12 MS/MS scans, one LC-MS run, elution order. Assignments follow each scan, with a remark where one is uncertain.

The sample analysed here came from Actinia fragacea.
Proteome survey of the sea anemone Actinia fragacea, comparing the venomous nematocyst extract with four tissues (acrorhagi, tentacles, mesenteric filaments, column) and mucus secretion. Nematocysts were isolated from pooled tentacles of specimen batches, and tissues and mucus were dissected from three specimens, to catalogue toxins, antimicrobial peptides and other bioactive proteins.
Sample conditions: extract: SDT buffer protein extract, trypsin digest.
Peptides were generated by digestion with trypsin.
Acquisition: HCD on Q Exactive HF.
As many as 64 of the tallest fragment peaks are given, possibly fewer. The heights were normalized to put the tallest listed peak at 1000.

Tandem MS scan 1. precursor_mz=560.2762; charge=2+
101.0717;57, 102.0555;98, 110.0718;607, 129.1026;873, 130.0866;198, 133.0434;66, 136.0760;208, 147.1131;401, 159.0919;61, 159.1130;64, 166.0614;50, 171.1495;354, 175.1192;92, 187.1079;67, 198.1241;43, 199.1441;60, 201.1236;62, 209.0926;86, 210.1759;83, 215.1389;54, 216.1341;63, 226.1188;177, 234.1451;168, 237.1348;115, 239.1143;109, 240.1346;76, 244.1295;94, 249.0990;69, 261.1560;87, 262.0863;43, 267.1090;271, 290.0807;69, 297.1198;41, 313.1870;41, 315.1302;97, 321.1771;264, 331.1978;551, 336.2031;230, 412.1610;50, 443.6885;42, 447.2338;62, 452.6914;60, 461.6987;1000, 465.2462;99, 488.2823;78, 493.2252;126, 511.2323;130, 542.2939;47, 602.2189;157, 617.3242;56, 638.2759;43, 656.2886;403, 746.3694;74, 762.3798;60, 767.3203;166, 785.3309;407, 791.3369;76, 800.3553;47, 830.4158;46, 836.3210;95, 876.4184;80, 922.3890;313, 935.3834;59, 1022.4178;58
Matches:
1. DKNSVEWNK, 0.98
Precursor error: +2.0 ppm
Share of listed intensity explained: 27%
Specificity: one end was not made by the enzyme
Identified fragments: imm(E) 102.0555; y1-H2O 129.1026; y1-NH3 130.0866; y1 147.1131; imm(W) 159.0919; a2 216.1341; b2-H2O 226.1188; b2 244.1295; y2 261.1560; y3 447.2338; b6-NH3 656.2886; y6 762.3798; y7 876.4184

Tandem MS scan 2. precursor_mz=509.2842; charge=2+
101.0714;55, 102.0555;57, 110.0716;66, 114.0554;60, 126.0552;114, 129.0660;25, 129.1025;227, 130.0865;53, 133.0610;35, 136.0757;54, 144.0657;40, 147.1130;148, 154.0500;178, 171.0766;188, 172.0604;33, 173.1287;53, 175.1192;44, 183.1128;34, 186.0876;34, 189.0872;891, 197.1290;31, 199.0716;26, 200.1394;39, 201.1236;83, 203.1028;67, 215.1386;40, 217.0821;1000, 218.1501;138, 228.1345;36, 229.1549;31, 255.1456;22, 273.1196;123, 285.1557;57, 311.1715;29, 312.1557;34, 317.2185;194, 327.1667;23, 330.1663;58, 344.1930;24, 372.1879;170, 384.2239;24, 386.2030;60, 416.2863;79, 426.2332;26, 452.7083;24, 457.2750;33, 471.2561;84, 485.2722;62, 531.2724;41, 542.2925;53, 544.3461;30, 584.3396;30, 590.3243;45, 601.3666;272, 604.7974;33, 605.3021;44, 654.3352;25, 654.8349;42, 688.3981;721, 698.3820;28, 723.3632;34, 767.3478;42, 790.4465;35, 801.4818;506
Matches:
1. SELSGQVVAK, 0.99
Precursor error: +3.6 ppm
Share of listed intensity explained: 74%
Specificity: one end was not made by the enzyme
Identified fragments: imm(Q) 101.0714; imm(E) 102.0555; y1-H2O 129.1025; y1-NH3 130.0865; y1 147.1130; internal-GQ 186.0876; a2 189.0872; b2-H2O 199.0716; y2-H2O 200.1394; y2-NH3 201.1236; b2 217.0821; y2 218.1501; internal-QV 228.1345; internal-SGQ 273.1196; internal-GQV 285.1557; b3-H2O 312.1557; y3 317.2185; b3 330.1663; internal-SGQV 372.1879; internal-GQVV 384.2239; internal-LSGQ 386.2030; y4 416.2863; y5 544.3461; y6-NH3 584.3396; y6 601.3666; y7 688.3981; y8 801.4818

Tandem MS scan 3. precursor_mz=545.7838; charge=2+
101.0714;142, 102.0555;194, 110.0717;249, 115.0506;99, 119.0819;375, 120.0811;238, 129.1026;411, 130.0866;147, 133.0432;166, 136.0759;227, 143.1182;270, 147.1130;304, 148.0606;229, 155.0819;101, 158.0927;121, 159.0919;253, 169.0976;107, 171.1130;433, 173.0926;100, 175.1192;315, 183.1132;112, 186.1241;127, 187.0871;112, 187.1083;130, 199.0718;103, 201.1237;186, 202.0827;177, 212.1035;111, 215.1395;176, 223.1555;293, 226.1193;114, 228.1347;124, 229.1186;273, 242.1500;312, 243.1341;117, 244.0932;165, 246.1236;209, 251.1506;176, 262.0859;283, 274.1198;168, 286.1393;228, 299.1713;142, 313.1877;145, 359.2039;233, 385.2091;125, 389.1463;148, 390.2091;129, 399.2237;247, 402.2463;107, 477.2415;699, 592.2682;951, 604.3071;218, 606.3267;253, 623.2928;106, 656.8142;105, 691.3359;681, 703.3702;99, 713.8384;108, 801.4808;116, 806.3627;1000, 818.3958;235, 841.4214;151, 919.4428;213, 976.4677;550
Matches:
1. LGLDVDSGSAR at M+1, 0.99
Share of listed intensity explained: 40%
Identified fragments: a2 143.1182; y1-NH3 158.0927; b2 171.1130; y1 175.1192; internal-GLD 286.1393; internal-GLDV 385.2091; y4 390.2091; b4 399.2237; y5 477.2415; y6 592.2682; y7 691.3359; y8 806.3627; y9 919.4428; y10 976.4677

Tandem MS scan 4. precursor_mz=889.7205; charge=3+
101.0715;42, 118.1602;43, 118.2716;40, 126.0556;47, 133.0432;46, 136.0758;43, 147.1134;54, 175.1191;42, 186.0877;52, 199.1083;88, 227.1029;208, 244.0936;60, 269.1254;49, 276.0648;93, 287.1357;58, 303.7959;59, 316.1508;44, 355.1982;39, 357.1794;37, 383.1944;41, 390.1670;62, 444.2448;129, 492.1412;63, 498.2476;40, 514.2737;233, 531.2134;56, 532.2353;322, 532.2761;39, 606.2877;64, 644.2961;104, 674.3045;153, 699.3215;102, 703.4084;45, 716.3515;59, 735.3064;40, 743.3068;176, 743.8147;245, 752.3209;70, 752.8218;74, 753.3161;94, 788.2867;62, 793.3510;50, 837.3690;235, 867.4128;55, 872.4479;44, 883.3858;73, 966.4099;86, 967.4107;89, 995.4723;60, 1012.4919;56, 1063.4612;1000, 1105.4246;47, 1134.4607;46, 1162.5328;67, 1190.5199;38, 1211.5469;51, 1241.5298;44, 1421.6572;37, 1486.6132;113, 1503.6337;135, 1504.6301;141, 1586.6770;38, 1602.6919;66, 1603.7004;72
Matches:
1. QGTLC[Carbamidomethyl]RPAQTDC[Carbamidomethyl]DVPEYC[Carbamidomethyl]PGNAR at M+2, 0.45
2. QGTLC[Carbamidomethyl]RPAETDC[Carbamidomethyl]DVPEYC[Carbamidomethyl]PGNAR at M+1, 0.40
Another sequence also explains some of the peaks.
Identified fragments under the best match: a1 101.0715; imm(C(cam)) 133.0432; imm(Y) 136.0758; y1 175.1191; b2 186.0877; internal-PE-CO 199.1083; internal-PE 227.1029; b3-H2O 269.1254; internal-DC[Carbamidomethyl] 276.0648; b3 287.1357; b4-NH3 383.1944; internal-PEY 390.1670; internal-TDC[Carbamidomethyl]D 492.1412; y5 514.2737; y9²⁺ 532.2353; y6 674.3045; b6-NH3 699.3215; b6 716.3515; b13²⁺ 752.3209; b13²⁺+i 752.8218; y7 837.3690; b8-NH3 867.4128; prec-NH3³⁺ 883.3858; y8 966.4099; y8+i 967.4107; b9-NH3 995.4723; b9 1012.4919; y9 1063.4612; y10 1162.5328; b11-NH3 1211.5469; b13-NH3 1486.6132; b13 1503.6337; b13+i 1504.6301; b14 1602.6919; b14+i 1603.7004

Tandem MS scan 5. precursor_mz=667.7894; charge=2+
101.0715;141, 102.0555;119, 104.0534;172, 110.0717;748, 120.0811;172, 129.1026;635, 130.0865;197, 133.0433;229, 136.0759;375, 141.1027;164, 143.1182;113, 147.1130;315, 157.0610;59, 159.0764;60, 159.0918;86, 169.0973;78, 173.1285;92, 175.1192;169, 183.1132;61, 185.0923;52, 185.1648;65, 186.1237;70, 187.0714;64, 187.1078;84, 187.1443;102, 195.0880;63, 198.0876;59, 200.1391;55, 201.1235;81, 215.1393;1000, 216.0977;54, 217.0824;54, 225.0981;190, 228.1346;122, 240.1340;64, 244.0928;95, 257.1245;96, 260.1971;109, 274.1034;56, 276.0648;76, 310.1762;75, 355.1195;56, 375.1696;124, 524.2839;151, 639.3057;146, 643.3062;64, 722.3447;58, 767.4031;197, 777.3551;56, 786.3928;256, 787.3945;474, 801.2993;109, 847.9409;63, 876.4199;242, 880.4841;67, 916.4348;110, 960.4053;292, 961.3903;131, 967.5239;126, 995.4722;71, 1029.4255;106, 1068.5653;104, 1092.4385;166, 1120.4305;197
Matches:
1. ELREDMGEC[Carbamidomethyl]PV, 0.45
Identified fragments: a1 102.0555; imm(M) 104.0534; imm(C(cam)) 133.0433; y2 215.1393; y3 375.1696; b5 643.3062; b8 960.4053; y9 1092.4385; b9 1120.4305

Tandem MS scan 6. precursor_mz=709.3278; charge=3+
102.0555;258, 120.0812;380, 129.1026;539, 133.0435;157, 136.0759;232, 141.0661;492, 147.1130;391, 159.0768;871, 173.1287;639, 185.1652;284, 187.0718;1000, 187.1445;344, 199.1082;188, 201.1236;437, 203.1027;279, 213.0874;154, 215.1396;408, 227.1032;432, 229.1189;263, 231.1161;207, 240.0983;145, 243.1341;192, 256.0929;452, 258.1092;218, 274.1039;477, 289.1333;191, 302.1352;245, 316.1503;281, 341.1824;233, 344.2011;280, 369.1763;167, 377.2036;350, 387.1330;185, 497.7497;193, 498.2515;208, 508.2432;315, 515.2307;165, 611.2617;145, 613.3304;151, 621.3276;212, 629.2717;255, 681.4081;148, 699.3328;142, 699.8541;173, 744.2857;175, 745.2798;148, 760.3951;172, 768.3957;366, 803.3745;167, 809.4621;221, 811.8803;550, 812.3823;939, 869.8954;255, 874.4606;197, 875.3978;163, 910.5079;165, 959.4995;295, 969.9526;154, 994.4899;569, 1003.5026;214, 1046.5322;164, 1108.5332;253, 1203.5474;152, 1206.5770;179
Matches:
1. GESIDPEC[Carbamidomethyl]KNPEFLMTEK at M+2, 0.90
2. GESIDPEC[Carbamidomethyl]KN[Deamidated]PEFLMTEK at M+1, 0.05
Either deamidation, or the instrument picked a heavier isotope.
Share of listed intensity explained: 51%
Identified fragments under the best match: imm(E) 102.0555; imm(F) 120.0812; y1-H2O 129.1026; imm(C(cam)) 133.0435; y1 147.1130; a2 159.0768; b2 187.0718; b3-H2O 256.0929; b3 274.1039; internal-SID 316.1503; b4-H2O 369.1763; y3 377.2036; internal-PEC[Carbamidomethyl] 387.1330; y8²⁺ 497.7497; y8²⁺+i 498.2515; y4 508.2432; internal-PEC[Carbamidomethyl]K 515.2307; y5 621.3276; internal-PEC[Carbamidomethyl]KN 629.2717; y6 768.3957; y13-NH3²⁺ 803.3745; y13²⁺ 811.8803; y13²⁺+i 812.3823; y8 994.4899; y9 1108.5332

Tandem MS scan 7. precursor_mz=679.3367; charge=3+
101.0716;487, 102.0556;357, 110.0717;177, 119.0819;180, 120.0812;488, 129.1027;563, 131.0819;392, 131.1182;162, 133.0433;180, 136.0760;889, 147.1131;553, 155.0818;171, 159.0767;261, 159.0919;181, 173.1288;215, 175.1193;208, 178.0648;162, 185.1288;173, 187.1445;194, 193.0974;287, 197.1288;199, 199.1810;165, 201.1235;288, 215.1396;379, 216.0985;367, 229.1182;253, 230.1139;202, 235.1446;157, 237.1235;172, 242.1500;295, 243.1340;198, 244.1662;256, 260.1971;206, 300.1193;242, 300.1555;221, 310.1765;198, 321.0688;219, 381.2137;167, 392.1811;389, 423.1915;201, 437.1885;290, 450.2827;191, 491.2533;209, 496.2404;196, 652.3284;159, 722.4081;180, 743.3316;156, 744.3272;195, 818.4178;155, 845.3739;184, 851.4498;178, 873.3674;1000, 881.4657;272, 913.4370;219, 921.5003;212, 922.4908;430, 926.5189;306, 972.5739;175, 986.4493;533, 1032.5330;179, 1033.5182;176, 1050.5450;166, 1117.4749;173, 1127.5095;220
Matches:
1. SQERENELQAELLN[Deamidated]AYK, 0.99
Precursor error: +1.2 ppm
Share of listed intensity explained: 44%
Identified fragments: imm(Q) 101.0716; imm(E) 102.0556; y1-H2O 129.1027; imm(Y) 136.0760; y1 147.1131; b2 216.0985; internal-LN[Deamidated]A 300.1555; y2 310.1765; y3 381.2137; b7²⁺ 437.1885; y4 496.2404; y6 722.4081; b6 744.3272; a7 845.3739; y7 851.4498; b7 873.3674; y8 922.4908; b8 986.4493; y9-H2O 1032.5330; y9-NH3 1033.5182; y9 1050.5450

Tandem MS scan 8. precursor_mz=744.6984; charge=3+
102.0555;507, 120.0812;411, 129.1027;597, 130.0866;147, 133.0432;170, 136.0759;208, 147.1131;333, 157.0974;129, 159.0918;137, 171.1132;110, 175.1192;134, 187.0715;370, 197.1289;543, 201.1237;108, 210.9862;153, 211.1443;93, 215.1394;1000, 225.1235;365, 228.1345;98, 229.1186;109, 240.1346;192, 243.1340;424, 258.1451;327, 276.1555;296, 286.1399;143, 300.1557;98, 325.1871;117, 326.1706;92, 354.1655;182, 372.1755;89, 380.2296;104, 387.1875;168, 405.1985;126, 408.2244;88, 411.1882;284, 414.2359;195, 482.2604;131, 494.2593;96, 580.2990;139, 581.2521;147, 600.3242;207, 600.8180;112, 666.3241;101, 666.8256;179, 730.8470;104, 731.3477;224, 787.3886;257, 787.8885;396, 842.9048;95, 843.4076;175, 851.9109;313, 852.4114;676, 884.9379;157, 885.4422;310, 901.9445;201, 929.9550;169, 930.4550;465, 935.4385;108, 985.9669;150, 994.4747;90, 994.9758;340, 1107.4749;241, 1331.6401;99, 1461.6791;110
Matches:
1. ELEGVELEGDERLNELEEK at M+2, 0.99
Share of listed intensity explained: 68%
Identified fragments: a1 102.0555; y1-H2O 129.1027; y1-NH3 130.0866; y1 147.1131; internal-GV 157.0974; internal-EG 187.0715; internal-VE-CO 201.1237; a2 215.1394; b2-H2O 225.1235; internal-LN 228.1345; internal-VE 229.1186; b2 243.1340; y2-H2O 258.1451; y2 276.1555; internal-EGV 286.1399; internal-LEG 300.1557; b3-H2O 354.1655; b3 372.1755; y3-H2O 387.1875; y3 405.1985; b4-H2O 411.1882; y9²⁺ 580.2990; y11²⁺ 666.3241; y11²⁺+i 666.8256; y12²⁺ 730.8470; y12²⁺+i 731.3477; y13²⁺ 787.3886; y13²⁺+i 787.8885; y14-H2O²⁺ 842.9048; y14-H2O²⁺+i 843.4076; y14²⁺ 851.9109; y14²⁺+i 852.4114; y16²⁺ 929.9550; y16²⁺+i 930.4550; y17-NH3²⁺ 985.9669; y17²⁺ 994.4747; y17²⁺+i 994.9758; y11 1331.6401

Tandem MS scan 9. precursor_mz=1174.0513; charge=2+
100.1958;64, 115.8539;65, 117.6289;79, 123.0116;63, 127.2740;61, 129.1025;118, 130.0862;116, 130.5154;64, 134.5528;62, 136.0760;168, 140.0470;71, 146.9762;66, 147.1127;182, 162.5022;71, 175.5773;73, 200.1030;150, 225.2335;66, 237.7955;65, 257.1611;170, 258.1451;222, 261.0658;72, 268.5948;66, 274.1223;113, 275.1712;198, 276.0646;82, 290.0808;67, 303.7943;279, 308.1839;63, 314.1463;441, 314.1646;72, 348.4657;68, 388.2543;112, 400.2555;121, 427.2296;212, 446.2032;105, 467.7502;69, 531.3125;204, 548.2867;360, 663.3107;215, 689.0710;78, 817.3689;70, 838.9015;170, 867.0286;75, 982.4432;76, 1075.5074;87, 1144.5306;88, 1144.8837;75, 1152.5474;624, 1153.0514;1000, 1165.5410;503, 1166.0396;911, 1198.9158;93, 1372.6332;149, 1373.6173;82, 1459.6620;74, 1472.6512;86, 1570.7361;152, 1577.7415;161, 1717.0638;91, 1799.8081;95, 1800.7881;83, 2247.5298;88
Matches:
1. [Carbamyl]-GVNIEDVGAC[Carbamidomethyl]REELVDC[Carbamidomethyl]LQK, 0.85
Precursor error: -2.7 ppm
Share of listed intensity explained: 45%
Identified fragments: y1-H2O 129.1025; y1-NH3 130.0862; y1 147.1127; b2 200.1030; y2-H2O 257.1611; y2-NH3 258.1451; y2 275.1712; b3 314.1463; y3 388.2543; b4 427.2296; y4 548.2867; y5 663.3107; y14²⁺ 838.9015; prec-NH3²⁺ 1165.5410; prec-NH3²⁺+i 1166.0396; b13 1472.6512; y13 1577.7415; b16 1799.8081

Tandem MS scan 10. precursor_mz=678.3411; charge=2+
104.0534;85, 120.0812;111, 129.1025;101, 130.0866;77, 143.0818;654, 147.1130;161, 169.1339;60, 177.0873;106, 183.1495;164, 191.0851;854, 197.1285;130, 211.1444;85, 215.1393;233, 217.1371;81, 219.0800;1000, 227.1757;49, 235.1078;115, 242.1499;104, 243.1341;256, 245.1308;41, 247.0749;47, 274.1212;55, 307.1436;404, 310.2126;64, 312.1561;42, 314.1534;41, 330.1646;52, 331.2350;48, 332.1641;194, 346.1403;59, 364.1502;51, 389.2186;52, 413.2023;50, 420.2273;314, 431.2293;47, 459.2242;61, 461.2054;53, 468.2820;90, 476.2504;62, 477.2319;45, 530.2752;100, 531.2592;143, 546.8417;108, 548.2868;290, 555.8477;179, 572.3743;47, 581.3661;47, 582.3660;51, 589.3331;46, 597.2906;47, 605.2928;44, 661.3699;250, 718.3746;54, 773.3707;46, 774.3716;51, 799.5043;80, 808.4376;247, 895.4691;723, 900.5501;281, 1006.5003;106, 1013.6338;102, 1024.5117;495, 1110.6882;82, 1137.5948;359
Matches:
1. SMLESFVQLC[Propionamide]K, 0.70
Identified fragments: imm(M) 104.0534; imm(F) 120.0812; y1-H2O 129.1025; y1-NH3 130.0866; y1 147.1130; a2 191.0851; internal-LE-CO 215.1393; internal-ML-CO 217.1371; b2 219.0800; internal-SF 235.1078; internal-QL 242.1499; internal-LE 243.1341; internal-ML 245.1308; internal-LES-H2O 312.1561; b3-H2O 314.1534; internal-LES 330.1646; b3 332.1641; internal-ESF-H2O 346.1403; internal-ESF 364.1502; b4 461.2054; internal-LESF 477.2319; y5 661.3699; y6 808.4376; y7 895.4691; y8-H2O 1006.5003; y8 1024.5117; y9 1137.5948

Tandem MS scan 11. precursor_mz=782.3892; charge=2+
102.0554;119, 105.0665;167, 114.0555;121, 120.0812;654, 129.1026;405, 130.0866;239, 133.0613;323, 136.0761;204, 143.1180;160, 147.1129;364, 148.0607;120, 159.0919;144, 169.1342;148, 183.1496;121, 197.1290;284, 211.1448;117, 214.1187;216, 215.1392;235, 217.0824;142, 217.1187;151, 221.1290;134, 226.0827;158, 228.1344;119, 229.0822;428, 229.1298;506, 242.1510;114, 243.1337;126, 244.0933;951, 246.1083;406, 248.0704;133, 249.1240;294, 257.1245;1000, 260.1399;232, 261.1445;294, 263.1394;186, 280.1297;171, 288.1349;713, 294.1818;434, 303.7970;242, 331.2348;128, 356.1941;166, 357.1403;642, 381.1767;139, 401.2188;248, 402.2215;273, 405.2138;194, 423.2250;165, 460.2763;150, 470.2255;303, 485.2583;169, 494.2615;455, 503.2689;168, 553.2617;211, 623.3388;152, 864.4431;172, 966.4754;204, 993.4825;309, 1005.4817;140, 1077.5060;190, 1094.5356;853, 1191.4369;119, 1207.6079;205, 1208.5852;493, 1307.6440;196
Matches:
1. [Carbamyl]-GGVVNQDDLYEALK, 0.75
Identified fragments: imm(E) 102.0554; y1-H2O 129.1026; y1-NH3 130.0866; imm(Y) 136.0761; y1 147.1129; a3 229.1298; b3 257.1245; y3 331.2348; b4 356.1941; y4 460.2763; y5 623.3388; y8 966.4754; y9-NH3 1077.5060; y9 1094.5356; y10 1208.5852; y11 1307.6440

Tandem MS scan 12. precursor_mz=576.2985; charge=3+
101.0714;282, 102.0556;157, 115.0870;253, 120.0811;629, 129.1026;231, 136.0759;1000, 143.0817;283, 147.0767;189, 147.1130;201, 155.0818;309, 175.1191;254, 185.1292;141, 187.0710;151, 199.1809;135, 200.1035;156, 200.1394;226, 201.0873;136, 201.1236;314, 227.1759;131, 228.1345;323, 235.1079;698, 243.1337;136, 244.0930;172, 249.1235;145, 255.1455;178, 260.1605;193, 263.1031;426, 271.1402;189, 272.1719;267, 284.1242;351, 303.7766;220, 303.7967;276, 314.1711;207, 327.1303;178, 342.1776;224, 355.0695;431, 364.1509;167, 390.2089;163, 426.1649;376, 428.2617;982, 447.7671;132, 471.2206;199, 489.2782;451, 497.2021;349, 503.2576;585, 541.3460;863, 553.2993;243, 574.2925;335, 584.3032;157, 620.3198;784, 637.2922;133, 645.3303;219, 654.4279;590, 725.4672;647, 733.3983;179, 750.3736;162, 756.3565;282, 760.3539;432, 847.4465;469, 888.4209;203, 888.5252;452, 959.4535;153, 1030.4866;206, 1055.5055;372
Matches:
1. [Carbamyl]-VQAELLAAQDAAGAAER, 0.85
Precursor error: +5.3 ppm
Share of listed intensity explained: 26%
Identified fragments: imm(Q) 101.0714; imm(E) 102.0556; a1 115.0870; b1 143.0817; y1 175.1191; internal-AAG 200.1035; b2 271.1402; internal-AEL 314.1711; b3 342.1776; b4 471.2206; y5 503.2576; y6 574.2925; b5 584.3032; y13-NH3²⁺ 620.3198; y7 645.3303; y8 760.3539; y9 888.4209; y10 959.4535; y11 1030.4866